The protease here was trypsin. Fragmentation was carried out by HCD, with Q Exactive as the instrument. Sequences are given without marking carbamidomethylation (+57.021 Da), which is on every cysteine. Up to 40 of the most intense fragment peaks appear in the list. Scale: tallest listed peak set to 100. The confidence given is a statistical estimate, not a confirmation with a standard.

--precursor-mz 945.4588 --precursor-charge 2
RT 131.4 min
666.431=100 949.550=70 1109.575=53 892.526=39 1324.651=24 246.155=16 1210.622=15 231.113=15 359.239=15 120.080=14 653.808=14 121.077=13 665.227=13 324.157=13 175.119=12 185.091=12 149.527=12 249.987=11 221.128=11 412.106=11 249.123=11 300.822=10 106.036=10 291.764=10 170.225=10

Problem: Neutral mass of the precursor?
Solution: M = (m/z − 1.00728) × 2 = 1888.903 Da.

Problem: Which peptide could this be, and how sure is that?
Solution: FTTTDNTCGPEPPLLAR
Conf.: confident, 99%

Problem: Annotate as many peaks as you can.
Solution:
666.431	y6
949.550	y9
1109.575	y10
892.526	y8
1324.651	y12
246.155	y2
1210.622	y11
231.113	b2-H2O
359.239	y3
120.080	Imm-F
324.157	int(PEP)
175.119	y1
221.128	a2
249.123	b2